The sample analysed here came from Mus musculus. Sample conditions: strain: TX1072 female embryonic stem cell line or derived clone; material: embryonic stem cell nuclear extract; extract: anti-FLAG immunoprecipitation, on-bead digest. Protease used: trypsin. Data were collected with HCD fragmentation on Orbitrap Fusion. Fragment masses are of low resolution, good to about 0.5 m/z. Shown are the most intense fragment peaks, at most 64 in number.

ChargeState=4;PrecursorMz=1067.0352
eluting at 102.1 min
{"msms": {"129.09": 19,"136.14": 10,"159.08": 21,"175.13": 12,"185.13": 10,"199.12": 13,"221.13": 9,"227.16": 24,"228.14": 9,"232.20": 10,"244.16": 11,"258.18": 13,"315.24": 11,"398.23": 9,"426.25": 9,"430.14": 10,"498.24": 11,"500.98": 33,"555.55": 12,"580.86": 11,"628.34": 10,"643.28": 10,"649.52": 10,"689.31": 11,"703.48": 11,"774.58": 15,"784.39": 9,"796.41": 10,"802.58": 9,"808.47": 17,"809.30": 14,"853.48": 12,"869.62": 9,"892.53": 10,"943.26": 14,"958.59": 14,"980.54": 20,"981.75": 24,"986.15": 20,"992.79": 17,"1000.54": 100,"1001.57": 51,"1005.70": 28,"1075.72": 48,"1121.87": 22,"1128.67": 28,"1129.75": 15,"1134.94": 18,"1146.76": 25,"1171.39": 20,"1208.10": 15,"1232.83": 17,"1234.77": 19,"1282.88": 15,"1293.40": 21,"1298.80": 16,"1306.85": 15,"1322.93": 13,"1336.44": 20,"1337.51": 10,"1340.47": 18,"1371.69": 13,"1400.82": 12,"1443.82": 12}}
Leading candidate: LLEPCSPIPILTDAHELQPQAEGIQEAGWQPEAGTEALGR (confidence 0.90)
Elemental formula: C187H294N50O62S
Calculated mass: 4264.1110 Da
Mass error: +0.2 ppm
Bonds covered: 11 of 39
Protein match: Nestin (Nes, Q6P5H2)
Residues: 1476-1515
Neutral mass: 4264.112 Da
Peaks accounted for:
Imm-W	159.08
y1	175.13
a2	199.12
b2	227.16
y2	232.20
y4-H2O	398.23
y10(2+)	500.98
y6-H2O	628.34
b6	643.28
y7	703.48
y8	774.58
b8	853.48
b18(2+)	986.15
y10	1000.54
y10 iso1	1001.57
y11	1128.67
y11 iso1	1129.75
y13	1371.69